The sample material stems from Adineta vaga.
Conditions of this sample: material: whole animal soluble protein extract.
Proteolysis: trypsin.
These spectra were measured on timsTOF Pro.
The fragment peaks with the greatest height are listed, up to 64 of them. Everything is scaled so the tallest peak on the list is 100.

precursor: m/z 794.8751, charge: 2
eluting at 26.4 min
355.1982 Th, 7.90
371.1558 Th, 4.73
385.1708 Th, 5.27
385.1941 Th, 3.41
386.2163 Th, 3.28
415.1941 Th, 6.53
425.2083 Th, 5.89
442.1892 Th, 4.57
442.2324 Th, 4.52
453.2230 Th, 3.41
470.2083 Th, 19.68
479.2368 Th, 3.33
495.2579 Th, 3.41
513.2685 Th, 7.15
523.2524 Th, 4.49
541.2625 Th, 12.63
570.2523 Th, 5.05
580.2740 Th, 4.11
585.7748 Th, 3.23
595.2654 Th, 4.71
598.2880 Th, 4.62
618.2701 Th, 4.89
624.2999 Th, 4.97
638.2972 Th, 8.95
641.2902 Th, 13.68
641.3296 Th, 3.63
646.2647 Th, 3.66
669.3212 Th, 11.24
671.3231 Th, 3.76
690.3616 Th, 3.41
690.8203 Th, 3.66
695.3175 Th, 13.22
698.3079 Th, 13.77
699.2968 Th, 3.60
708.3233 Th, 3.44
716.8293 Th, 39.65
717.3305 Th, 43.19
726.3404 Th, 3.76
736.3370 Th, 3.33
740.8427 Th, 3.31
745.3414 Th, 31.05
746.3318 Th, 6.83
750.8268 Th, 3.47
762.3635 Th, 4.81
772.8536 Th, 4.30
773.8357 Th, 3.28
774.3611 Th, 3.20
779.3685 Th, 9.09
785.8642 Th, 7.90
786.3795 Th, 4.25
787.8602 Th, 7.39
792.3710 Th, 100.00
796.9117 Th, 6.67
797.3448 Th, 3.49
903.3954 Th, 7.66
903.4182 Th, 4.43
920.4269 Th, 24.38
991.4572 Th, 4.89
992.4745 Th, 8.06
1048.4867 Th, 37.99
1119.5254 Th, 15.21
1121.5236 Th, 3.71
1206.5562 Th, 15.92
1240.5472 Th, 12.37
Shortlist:
1. VGPESAGAQPGPAC(cam)YK (99%)
Molecular formula: C68H105N19O23S; Calculated monoisotopic mass: 1587.7351 Da; Precursor mass error: +0.3 ppm; Intensity explained: 62%; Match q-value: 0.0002
Peak assignments:
m/z 371.1558: int GPES
m/z 385.1708: int PESA
m/z 470.2083: y3
m/z 513.2685: a6
m/z 523.2524: b6-H2O
m/z 541.2625: b6
m/z 580.2740: b7-H2O
m/z 595.2654: y12-NH3(2+)
m/z 598.2880: b7
m/z 638.2972: y5
m/z 641.3296: a8
m/z 646.2647: int PGPAC(cam)Y
m/z 669.3212: b8
m/z 695.3175: y6
m/z 708.3233: y14-NH3(2+)
m/z 716.8293: y14(2+)
m/z 717.3305: y14(2+)+i
m/z 736.3370: y15-H2O(2+)
m/z 745.3414: y15(2+)
m/z 779.3685: b9-H2O
m/z 785.8642: parent-H2O(2+)
m/z 792.3710: y7
m/z 903.3954: y8-NH3
m/z 920.4269: y8
m/z 991.4572: y9
m/z 1206.5562: y12